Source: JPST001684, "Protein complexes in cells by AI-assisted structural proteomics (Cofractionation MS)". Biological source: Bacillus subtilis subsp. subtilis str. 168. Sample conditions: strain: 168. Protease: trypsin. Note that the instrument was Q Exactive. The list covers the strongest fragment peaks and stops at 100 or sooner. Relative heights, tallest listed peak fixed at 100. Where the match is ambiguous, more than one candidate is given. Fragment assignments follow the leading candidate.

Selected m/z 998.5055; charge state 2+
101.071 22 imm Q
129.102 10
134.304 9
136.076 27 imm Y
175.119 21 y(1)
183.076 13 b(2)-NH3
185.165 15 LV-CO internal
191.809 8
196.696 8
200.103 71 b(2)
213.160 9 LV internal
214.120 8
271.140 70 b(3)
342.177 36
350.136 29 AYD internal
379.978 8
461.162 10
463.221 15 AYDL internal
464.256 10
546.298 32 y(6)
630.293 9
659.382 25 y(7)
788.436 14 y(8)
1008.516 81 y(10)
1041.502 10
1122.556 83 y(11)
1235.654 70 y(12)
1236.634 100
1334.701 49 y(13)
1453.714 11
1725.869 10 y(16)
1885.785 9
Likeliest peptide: AQAYDLVLNGYELGGGSIR
Confidence in the match: 0.99
Also possible: none in contention
Mods: none
Bonds covered: 10 of 18
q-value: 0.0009
From protein: Aspartate--tRNA(Asp/Asn) ligase (aspS, O32038)
Protein positions: 474-492
Species: Bacillus subtilis
Residues the ladder does not order: A1-Q2, Y4-L6, G10-Y11, G14-I18